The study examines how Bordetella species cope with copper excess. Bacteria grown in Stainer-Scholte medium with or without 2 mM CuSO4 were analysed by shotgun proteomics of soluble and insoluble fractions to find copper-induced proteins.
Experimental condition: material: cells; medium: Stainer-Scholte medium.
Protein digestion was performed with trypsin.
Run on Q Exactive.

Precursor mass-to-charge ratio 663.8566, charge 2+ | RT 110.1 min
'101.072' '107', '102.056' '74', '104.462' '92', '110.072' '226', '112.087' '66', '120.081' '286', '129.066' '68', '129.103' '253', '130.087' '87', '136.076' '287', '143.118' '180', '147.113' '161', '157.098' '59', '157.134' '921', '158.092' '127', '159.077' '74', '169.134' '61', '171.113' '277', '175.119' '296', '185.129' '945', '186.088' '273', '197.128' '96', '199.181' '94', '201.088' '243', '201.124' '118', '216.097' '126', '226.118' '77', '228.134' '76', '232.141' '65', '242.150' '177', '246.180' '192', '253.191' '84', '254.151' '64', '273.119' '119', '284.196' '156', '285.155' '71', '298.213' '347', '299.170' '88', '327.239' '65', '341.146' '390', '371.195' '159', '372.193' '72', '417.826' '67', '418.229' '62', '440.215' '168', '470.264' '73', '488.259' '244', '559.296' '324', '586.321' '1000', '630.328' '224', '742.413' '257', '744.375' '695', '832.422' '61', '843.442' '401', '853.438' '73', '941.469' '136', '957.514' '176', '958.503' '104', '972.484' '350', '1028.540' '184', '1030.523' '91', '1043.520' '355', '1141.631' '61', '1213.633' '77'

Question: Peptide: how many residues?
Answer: Residues: 15.

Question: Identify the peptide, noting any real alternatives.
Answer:
1) IGIAEVNAAGGAAGR (0.99)

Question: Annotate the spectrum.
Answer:
744.375,y9
843.442,y10
1043.520,y12
972.484,y11
559.296,y7
175.119,y1
171.113,b2
186.088,int. AGG
488.259,y6
630.328,y8
143.118,a2
242.150,int. GIA
371.195,int. GIAE
284.196,b3
158.092,y1-17
1213.633,y14
102.056,imm E
285.155,int. VNA
112.087,imm R-17
232.141,y2
Probably mixed in: AILASQGVPAGDVK [z=2] - y1 147.113, b2 185.129, y2 246.180, b3 298.213, y4 418.229, y6 586.321, y8 742.413, y11 1028.540